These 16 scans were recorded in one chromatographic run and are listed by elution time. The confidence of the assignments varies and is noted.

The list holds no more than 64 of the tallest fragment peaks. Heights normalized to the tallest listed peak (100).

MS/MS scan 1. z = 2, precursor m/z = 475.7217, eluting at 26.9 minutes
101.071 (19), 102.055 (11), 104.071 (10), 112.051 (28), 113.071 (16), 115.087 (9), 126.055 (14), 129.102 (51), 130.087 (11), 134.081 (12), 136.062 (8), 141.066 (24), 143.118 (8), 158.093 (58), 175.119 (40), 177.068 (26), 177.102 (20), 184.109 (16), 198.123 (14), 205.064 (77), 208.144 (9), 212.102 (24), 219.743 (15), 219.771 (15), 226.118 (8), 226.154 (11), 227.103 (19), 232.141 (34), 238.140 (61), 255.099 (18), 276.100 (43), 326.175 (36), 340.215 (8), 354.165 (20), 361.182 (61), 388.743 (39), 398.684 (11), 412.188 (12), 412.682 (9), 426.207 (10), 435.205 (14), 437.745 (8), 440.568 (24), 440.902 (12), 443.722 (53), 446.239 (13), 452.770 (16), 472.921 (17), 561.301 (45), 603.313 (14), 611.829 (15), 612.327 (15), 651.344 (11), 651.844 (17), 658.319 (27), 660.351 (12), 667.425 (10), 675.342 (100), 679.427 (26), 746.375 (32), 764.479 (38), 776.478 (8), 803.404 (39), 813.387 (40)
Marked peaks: b2-CH4SO at 141.066 | y1-NH3 at 158.093 | y1 at 175.119 | a2 at 177.068 | b2 at 205.064 | b3-CH4SO at 212.102 | b3 at 276.100 | y2 at 361.182 | precursor-CH4SO²⁺ at 443.722 | y4 at 561.301 | y5-NH3 at 658.319 | y5 at 675.342 | y6 at 746.375 | y7 at 803.404
Possible identities:
* M[+15.9949]GANSLE[+57.0215]R, 75%

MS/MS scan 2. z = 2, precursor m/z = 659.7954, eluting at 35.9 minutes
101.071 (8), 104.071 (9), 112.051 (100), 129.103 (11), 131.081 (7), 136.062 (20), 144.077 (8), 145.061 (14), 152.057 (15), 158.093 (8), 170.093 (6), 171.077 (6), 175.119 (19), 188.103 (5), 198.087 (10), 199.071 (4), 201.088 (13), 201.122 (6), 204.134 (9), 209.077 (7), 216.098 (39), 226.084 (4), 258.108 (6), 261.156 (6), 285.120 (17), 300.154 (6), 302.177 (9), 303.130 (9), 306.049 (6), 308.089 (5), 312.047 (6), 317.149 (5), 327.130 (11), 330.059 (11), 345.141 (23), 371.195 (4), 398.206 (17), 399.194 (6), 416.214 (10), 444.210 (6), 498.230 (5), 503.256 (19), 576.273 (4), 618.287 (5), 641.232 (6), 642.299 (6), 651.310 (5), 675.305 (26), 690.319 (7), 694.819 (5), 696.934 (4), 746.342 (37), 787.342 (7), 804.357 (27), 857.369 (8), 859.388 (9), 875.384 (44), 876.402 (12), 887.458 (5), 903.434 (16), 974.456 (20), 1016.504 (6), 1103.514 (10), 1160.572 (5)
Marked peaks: b2 at 145.061 | y1-NH3 at 158.093 | y1 at 175.119 | a3 at 188.103 | b3-H2O at 198.087 | b3 at 216.098 | internal-GAE at 258.108 | internal-AEV at 300.154 | b4-H2O at 327.130 | b4 at 345.141 | a5 at 416.214 | b5 at 444.210 | y4 at 503.256 | y5 at 618.287 | y6 at 675.305 | y7 at 746.342 | y8-H2O at 857.369 | y8 at 875.384 | y9 at 974.456
Possible identities:
* SGAEVEAGDAAE[+57.0215]R, 70%

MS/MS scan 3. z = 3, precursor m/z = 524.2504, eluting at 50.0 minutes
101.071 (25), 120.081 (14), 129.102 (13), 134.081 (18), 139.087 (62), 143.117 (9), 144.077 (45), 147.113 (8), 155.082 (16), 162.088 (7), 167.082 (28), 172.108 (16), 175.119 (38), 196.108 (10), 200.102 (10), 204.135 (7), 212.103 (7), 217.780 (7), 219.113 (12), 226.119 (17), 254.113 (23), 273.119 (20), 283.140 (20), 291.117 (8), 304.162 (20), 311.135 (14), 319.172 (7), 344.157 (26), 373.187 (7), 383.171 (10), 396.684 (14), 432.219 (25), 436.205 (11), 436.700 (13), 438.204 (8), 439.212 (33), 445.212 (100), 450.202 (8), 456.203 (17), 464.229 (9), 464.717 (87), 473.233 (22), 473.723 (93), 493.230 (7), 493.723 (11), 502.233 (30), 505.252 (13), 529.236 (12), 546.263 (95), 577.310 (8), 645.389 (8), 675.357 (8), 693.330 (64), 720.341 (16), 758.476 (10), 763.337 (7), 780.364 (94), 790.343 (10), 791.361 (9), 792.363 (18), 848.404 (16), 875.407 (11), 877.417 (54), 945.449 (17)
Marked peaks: imm(Q) at 101.071 | y1 at 175.119 | internal-APG at 226.119 | b2 at 273.119 | internal-PGQ at 283.140 | y3 at 319.172 | b3 at 344.157 | y9-H2O²⁺ at 464.229 | y9-NH3²⁺ at 464.717 | y9²⁺ at 473.233 | y4 at 505.252 | y6 at 720.341 | b8-NH3 at 763.337 | b8 at 780.364 | y8 at 848.404 | y9 at 945.449
Possible identities:
* [+57.0215]-SQAPGQPGASQWGSR, 70%

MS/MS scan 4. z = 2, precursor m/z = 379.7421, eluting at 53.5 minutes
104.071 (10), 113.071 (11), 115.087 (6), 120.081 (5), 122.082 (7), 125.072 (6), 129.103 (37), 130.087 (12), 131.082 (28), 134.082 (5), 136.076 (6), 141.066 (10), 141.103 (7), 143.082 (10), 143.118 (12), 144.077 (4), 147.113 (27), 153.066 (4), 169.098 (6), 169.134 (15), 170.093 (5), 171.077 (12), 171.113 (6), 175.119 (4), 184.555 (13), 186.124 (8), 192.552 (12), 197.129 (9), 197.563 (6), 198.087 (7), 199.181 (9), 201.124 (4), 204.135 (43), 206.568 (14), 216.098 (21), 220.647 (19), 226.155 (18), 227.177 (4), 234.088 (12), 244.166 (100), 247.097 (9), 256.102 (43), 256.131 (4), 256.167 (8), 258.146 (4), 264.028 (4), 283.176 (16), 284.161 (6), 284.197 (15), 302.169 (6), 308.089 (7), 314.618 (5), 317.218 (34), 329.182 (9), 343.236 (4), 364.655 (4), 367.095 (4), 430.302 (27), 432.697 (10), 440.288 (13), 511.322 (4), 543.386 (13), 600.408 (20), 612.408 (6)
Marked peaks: y1-H2O at 129.103 | y1-NH3 at 130.087 | a1 at 131.082 | y1 at 147.113 | y2-H2O at 186.124 | b2-H2O at 198.087 | y2 at 204.135 | b2 at 216.098 | internal-GLI at 284.197 | y3 at 317.218 | b3 at 329.182 | y4 at 430.302 | y5 at 543.386 | y6 at 600.408
Possible identities:
* [+57.0215]-TGLIIGK, 85%
PTMs: carbamidomethylation on the N-terminus
Formula: C34H63N9O10
Precursor error: -0.2 ppm
Matched intensity: 36%

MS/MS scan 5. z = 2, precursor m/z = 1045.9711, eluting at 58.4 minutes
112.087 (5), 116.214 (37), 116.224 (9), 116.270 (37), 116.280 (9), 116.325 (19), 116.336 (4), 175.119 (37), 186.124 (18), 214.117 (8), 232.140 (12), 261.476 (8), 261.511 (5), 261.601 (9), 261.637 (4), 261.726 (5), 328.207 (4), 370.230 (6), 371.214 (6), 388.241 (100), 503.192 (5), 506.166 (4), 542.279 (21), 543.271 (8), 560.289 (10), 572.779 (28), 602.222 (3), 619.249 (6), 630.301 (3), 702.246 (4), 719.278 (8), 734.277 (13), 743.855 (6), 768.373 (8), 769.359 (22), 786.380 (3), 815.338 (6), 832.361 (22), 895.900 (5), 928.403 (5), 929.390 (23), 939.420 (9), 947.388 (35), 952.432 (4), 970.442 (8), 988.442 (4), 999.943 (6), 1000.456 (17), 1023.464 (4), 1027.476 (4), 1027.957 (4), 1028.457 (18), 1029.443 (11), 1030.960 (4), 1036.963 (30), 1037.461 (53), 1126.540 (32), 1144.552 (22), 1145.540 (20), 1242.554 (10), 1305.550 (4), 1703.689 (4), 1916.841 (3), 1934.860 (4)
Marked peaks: nothing assigned
Possible identities: none found

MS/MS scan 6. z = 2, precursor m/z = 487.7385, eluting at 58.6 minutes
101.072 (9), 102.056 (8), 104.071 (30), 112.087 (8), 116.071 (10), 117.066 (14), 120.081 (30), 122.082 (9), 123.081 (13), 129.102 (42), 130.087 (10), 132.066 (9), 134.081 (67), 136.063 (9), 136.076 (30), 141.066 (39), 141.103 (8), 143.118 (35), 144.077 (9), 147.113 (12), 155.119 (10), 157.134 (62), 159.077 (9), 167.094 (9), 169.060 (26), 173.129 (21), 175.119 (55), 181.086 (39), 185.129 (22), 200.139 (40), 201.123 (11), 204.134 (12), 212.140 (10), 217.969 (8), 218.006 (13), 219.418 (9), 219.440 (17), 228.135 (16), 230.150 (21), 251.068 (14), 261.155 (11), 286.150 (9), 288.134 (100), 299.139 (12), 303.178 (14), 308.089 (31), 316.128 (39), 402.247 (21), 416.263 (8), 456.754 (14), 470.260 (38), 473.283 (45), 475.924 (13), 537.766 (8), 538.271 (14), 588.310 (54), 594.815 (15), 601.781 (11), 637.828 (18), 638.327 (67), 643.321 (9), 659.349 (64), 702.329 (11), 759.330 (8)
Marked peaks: imm(Q) at 101.072 | imm(R-NH3) at 112.087 | imm(F) at 120.081 | a2 at 141.066 | b2 at 169.060 | y1 at 175.119 | y2-NH3 at 286.150 | a3 at 288.134 | y2 at 303.178 | b3 at 316.128 | y3 at 402.247 | y4 at 473.283 | y5 at 588.310 | y6 at 659.349
Possible identities:
* D[-18.0106]AFADAVQR, 90%
PTMs: dehydration on D1
Formula: C42H63N13O14
Precursor error: +0.7 ppm
Matched intensity: 35%

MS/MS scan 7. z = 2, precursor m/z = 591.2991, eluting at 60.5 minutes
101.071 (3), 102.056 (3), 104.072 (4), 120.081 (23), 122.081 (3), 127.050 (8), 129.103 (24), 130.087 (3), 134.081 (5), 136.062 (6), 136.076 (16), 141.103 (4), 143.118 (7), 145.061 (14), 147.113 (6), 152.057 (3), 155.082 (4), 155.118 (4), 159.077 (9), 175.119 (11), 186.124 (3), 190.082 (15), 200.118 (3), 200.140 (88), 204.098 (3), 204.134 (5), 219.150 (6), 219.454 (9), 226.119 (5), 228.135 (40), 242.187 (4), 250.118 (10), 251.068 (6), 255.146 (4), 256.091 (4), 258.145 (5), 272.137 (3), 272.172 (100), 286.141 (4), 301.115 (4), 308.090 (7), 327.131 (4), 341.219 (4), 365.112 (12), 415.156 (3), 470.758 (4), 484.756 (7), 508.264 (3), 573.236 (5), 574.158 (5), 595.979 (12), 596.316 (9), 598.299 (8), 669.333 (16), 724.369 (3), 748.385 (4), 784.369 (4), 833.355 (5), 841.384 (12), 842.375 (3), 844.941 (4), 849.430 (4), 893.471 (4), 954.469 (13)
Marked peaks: y1 at 175.119 | a2 at 200.140 | b2 at 228.135 | y2-NH3 at 255.146 | y2 at 272.172 | internal-LGD at 286.141 | internal-PND at 327.131 | b3 at 341.219 | y5 at 598.299 | y6 at 669.333 | y7 at 784.369 | y8 at 841.384 | y9 at 954.469
Possible identities:
* [+57.0215]-GLLGDAPNDPR, 65%

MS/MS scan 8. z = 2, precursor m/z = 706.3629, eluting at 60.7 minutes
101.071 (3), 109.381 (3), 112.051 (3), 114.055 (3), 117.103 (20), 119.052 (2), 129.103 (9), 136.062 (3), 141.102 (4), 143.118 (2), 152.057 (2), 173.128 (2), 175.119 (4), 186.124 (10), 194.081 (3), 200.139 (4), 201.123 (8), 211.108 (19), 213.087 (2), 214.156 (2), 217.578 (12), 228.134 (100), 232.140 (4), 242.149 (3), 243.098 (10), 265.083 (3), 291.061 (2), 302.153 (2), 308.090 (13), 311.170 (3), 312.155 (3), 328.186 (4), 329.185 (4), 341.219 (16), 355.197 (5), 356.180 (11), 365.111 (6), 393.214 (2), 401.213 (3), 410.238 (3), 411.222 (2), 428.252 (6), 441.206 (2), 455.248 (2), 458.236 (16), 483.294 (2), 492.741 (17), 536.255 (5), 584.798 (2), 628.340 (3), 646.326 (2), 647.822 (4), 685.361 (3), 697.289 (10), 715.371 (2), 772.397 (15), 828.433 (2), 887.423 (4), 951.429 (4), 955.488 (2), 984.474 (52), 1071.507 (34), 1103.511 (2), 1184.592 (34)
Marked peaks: imm(Q) at 101.071 | internal-IS-CO at 173.128 | y1 at 175.119 | a2 at 200.139 | internal-IS at 201.123 | b2-NH3 at 211.108 | internal-PD at 213.087 | internal-QI-CO at 214.156 | b2 at 228.134 | internal-QI at 242.149 | internal-QIS-H2O at 311.170 | internal-QIS at 329.185 | b3 at 341.219 | b4-H2O at 410.238 | b4-NH3 at 411.222 | b4 at 428.252 | y3-NH3 at 441.206 | y3 at 458.236 | y9²⁺ at 492.741 | y10²⁺ at 536.255 | y5 at 628.340 | y12-H2O²⁺ at 647.822 | y6 at 685.361 | y7 at 772.397 | y8 at 887.423 | y9 at 984.474 | y10 at 1071.507 | y11 at 1184.592
Possible identities:
* VQISPDSGGLPE[+57.0215]R, 70%

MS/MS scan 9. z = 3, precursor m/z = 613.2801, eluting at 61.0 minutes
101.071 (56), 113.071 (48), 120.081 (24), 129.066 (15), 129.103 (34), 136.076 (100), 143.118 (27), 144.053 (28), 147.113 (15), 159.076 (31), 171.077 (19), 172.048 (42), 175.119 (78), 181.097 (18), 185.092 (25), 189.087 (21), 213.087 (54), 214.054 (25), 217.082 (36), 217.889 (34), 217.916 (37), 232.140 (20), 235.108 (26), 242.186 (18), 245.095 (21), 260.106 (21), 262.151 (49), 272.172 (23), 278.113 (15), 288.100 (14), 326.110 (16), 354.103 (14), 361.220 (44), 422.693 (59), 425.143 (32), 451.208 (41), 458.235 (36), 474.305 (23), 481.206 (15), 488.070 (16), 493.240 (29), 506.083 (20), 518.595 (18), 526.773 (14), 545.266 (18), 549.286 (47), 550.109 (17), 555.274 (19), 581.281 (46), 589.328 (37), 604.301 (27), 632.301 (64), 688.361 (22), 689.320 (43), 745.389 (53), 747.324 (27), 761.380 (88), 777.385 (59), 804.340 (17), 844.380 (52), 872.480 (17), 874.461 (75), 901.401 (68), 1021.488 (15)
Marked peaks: imm(Y) at 136.076 | b1 at 159.076 | y1 at 175.119 | y8²⁺ at 422.693 | y4 at 458.235 | y5 at 545.266 | y6 at 632.301 | y7 at 747.324 | y8 at 844.380
Possible identities:
* [+57.0215]-TDYNASVSVPDSSGPER, 20%
* TDYNASVSVPD[+57.0215]SSGPER, 5%
The fragments leave the site open.

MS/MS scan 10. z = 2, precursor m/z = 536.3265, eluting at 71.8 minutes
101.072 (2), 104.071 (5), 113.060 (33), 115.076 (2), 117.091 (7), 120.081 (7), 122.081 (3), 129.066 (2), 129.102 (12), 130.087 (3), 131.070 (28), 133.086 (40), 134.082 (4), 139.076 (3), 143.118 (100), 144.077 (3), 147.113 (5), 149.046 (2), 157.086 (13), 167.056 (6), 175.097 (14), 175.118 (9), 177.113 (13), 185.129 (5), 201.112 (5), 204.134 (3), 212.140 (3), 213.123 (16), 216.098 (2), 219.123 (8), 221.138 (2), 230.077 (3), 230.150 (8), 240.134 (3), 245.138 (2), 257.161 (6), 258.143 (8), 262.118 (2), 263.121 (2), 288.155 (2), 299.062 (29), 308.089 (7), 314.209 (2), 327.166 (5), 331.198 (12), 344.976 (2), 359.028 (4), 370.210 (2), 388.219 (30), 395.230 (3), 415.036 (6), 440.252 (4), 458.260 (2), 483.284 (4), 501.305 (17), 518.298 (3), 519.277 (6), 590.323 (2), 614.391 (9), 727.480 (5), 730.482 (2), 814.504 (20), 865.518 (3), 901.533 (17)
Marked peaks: y1-H2O at 129.102 | y1-NH3 at 130.087 | a1 at 143.118 | y1 at 147.113 | a2 at 230.150 | b2-H2O at 240.134 | b2 at 258.143 | internal-SSL at 288.155 | internal-SLI at 314.209 | b3-H2O at 327.166 | y3 at 331.198 | y4-H2O at 370.210 | y4 at 388.219 | b4-H2O at 440.252 | b4 at 458.260 | y5 at 501.305 | y6 at 614.391 | y7 at 727.480 | y8 at 814.504 | y9 at 901.533
Possible identities:
* [+57.0215]-LSSLIIGPSK, 85%
PTMs: carbamidomethylation on the N-terminus
Formula: C48H86N12O15
Precursor error: +4.6 ppm
Matched intensity: 45%

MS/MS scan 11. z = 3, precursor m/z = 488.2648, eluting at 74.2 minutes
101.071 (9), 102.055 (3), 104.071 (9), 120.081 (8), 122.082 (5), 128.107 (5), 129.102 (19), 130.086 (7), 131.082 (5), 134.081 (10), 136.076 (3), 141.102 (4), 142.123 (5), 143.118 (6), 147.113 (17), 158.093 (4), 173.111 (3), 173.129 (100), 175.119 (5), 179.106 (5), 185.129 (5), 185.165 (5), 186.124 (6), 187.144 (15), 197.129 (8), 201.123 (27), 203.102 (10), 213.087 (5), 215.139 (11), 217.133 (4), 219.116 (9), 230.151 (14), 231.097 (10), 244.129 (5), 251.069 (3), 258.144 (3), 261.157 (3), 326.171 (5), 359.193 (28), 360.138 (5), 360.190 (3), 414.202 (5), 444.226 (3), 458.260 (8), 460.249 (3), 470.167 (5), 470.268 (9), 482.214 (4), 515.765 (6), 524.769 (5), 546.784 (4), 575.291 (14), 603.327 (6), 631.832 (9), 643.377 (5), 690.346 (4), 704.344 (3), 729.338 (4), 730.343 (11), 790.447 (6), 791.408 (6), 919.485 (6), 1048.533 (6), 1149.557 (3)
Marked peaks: imm(E) at 102.055 | imm(F) at 120.081 | y1-H2O at 129.102 | y1-NH3 at 130.086 | y1 at 147.113 | a2 at 173.129 | internal-IT-CO at 187.144 | internal-VP at 197.129 | b2 at 201.123 | internal-TE-CO at 203.102 | internal-PD at 213.087 | internal-IT at 215.139 | internal-TE at 231.097 | y2-H2O at 244.129 | y3 at 359.193 | internal-TEE at 360.138 | y4 at 458.260 | y7²⁺ at 460.249 | y8-H2O²⁺ at 515.765 | y8²⁺ at 524.769 | y9²⁺ at 575.291 | y10²⁺ at 631.832 | y5 at 643.377 | y6 at 790.447 | y7 at 919.485 | y8 at 1048.533
Possible identities:
* TVITEEFK[+57.0215]VPDK, 75%

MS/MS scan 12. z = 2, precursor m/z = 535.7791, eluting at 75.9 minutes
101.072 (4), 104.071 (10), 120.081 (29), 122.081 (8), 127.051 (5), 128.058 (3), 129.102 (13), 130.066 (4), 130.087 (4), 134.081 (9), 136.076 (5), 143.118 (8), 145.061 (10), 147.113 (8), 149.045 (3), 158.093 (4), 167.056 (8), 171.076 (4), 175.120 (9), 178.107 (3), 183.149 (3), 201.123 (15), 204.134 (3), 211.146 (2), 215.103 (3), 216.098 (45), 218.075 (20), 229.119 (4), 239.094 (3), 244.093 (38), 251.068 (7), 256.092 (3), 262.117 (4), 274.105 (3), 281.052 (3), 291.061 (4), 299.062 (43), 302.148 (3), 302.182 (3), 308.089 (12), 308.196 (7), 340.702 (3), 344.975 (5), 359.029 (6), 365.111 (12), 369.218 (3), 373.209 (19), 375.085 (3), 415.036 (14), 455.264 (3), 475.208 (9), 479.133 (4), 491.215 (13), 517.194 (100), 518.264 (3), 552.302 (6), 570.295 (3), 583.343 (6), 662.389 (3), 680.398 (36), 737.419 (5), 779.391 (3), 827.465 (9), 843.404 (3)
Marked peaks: imm(F) at 120.081 | y1-H2O at 129.102 | y1-NH3 at 130.087 | a1 at 145.061 | y1 at 147.113 | a2 at 216.098 | b2 at 244.093 | internal-PPL at 308.196 | y6²⁺ at 340.702 | y3 at 373.209 | internal-FPPL at 455.264 | y5 at 583.343 | y6-H2O at 662.389 | y6 at 680.398 | y7 at 827.465
Possible identities:
* D[+57.0215]AFPPLPEK, 45%
* [+57.0215]-DAFPPLPEK, 25%
The fragments leave the site open.

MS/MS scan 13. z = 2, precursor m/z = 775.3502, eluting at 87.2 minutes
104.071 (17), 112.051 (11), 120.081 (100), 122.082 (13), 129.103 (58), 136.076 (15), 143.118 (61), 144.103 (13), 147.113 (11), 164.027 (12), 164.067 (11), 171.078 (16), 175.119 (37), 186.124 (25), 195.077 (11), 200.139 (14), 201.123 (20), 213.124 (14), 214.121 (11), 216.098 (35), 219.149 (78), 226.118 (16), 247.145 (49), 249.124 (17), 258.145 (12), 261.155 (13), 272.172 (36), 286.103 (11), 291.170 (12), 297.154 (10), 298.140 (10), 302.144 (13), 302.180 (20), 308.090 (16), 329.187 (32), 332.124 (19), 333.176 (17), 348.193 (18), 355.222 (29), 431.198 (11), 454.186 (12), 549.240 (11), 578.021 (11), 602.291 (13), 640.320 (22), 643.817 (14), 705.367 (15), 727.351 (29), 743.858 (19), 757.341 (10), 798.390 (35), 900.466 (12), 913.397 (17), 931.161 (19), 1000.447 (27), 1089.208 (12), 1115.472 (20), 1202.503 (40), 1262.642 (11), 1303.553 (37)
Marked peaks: imm(F) at 120.081 | y1 at 175.119 | internal-ASG at 216.098 | a2 at 219.149 | b2 at 247.145 | b3 at 348.193 | y10-H2O²⁺ at 549.240 | y5 at 640.320 | y6 at 727.351 | y7 at 798.390 | y9 at 1000.447 | y10 at 1115.472 | y11 at 1202.503 | y12 at 1303.553
Possible identities:
* VFTSDSDASGW[+3.9949]AFR, 85%
PTMs: oxidation to kynurenine on W11
Formula: C68H96N18O24
Precursor error: +0.9 ppm
Matched intensity: 40%

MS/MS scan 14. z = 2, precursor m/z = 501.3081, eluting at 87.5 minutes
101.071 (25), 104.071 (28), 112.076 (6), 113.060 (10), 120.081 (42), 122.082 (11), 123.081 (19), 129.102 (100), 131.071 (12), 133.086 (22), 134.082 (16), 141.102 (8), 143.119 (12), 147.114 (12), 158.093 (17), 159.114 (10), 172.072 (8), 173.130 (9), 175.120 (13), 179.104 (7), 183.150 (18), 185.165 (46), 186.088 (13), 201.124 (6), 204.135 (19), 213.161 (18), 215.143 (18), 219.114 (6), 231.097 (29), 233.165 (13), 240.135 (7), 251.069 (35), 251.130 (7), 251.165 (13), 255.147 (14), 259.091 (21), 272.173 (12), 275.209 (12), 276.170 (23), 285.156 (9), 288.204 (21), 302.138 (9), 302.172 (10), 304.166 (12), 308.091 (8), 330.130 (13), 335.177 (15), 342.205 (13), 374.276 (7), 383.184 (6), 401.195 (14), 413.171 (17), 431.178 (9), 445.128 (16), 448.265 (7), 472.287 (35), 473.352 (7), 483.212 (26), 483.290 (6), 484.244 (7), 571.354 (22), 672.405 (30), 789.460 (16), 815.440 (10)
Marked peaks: y1-H2O at 129.102 | y1 at 147.114 | a2 at 185.165 | b2 at 213.161 | y2 at 335.177 | b3 at 342.205 | y3 at 448.265 | y6 at 789.460
Possible identities:
* IVEVLLM[+57.0215]K, 40%

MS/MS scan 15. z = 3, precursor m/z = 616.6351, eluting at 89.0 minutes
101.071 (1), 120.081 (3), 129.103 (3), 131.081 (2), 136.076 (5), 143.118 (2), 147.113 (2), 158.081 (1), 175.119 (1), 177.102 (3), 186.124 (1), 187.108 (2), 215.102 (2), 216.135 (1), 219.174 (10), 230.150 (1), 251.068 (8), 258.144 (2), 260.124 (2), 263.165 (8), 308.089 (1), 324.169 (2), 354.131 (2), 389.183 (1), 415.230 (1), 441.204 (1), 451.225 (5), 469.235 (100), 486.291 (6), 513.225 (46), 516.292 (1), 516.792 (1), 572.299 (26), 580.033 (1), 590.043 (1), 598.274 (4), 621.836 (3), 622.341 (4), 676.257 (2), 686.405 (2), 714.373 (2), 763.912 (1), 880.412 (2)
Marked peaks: y1-H2O at 129.103 | a1 at 131.081 | imm(Y) at 136.076 | y1 at 147.113 | y2-H2O at 258.144 | b2 at 260.124 | y4 at 486.291 | y6 at 686.405
Possible identities:
* [+57.0215]-TTYDSSLSSYTVPLEK, 35%

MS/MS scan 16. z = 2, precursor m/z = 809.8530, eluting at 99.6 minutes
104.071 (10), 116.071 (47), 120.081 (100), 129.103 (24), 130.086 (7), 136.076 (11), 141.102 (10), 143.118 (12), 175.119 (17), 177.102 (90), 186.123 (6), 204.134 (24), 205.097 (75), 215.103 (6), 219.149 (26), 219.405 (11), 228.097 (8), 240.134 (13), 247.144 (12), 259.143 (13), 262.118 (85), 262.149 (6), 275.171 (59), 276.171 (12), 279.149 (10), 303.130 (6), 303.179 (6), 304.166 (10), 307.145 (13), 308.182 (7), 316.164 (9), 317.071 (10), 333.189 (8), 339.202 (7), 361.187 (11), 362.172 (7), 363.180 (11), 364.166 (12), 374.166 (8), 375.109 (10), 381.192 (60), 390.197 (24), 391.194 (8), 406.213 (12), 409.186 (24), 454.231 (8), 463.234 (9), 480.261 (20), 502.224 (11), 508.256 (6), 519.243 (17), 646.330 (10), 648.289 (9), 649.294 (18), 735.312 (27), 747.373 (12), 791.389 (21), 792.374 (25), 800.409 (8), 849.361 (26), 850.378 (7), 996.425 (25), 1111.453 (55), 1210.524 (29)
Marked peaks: nothing assigned
Possible identities: not identified

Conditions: Sample organism: Homo sapiens. The study maps RNA-binding proteins (the RBPome) of primary T helper cells by UV crosslinking followed by oligo-dT RNA interactome capture and orthogonal organic phase separation. This human RNA interactome capture subset compares UV-crosslinked with non-crosslinked CD4+ T cell blasts cultured under TH0 conditions from separate donors, plus one induced regulatory T cell sample. Conditions of this sample: material: CD4+ T helper cells (TH0 culture); treatment: UV crosslinking; extract: oligo-dT RNA interactome capture eluate, RNase treated. The digesting enzyme was trypsin. Tandem mass spectra were obtained on Q Exactive HF by means of HCD fragmentation.